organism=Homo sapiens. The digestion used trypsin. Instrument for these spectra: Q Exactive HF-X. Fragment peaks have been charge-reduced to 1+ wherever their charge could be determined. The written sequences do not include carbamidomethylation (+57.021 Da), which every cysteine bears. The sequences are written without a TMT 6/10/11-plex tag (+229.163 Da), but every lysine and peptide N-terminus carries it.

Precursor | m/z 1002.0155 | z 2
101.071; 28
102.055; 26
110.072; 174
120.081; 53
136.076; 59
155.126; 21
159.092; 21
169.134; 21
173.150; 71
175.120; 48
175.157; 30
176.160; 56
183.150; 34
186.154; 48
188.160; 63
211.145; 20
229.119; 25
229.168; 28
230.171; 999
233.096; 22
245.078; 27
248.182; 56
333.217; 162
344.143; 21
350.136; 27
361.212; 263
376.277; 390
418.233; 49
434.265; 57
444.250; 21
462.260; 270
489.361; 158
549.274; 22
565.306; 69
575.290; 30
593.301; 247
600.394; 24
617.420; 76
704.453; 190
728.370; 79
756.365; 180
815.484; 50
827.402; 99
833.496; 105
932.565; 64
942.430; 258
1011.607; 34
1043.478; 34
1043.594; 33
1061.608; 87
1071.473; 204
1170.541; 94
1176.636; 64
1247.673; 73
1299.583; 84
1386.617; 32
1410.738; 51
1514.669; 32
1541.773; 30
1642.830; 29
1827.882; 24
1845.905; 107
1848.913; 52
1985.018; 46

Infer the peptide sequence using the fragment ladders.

Precursor m/z 1002.0155 at 2+ works out to 2002.016 Da neutral mass.

From the C-terminus, the y series, with water plus one proton (19.018) as its origin:
y1 376.277: +357.259 = K(+229.16)
y2 489.361: +113.084 = L/I
y3 617.420: +128.059 = Q
y4 704.453: +87.033 = S
y5 833.496: +129.043 = E
y6 932.565: +99.069 = V
y7 1061.608: +129.043 = E
y8 1176.636: +115.028 = D
y9 1247.673: +71.037 = A
y10 1410.738: +163.065 = Y
y11 1541.773: +131.035 = M
y12 1642.830: +101.057 = T
From the final y ion to the full peptide (MH+): 360.19 = M with the terminal +229.16

b ions, from the N-terminus, starting at a proton (1.007):
b1 361.212: +360.205 = M with the terminal +229.16
b2 462.260: +101.048 = T
b3 593.301: +131.041 = M
b4 756.365: +163.064 = Y
b5 827.402: +71.037 = A
b6 942.430: +115.028 = D
b7 1071.473: +129.043 = E
b8 1170.541: +99.068 = V
b9 1299.583: +129.042 = E
b10 1386.617: +87.034 = S
b11 1514.669: +128.052 = Q
The whole peptide (MH+ - H2O) lies 470.34 above the last b ion, matching perhaps K(+229.16) + L/I (order unknown)

The peptide comes out as MTMYADEVESQLK, calculated mass 2002.016 Da. Telling L from I takes more than these masses.

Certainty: 0.99
Peak annotations:
intact tag	230.171
y1	376.277
b2	462.260
b1	361.212
b6	942.430
b3	593.301
b7	1071.473
y4	704.453
b4	756.365
a1	333.217
y2	489.361
y5	833.496
b5	827.402
b8	1170.541
y7	1061.608
b9	1299.583
a4	728.370
y3	617.420
y9	1247.673
a3	565.306
y8	1176.636
y6	932.565
imm(Y)	136.076
a2	434.265
y10	1410.738
y5-H2O	815.484
a7	1043.478
y7-H2O	1043.594
b10	1386.617
b11	1514.669
y11	1541.773
b3-H2O	575.290
y12	1642.830
imm(Q)	101.071
internal-DE	245.078
internal-YAD	350.136
imm(E)	102.055
internal-EV	229.119
y3-NH3	600.394
internal-TM	233.096
b2-H2O	444.250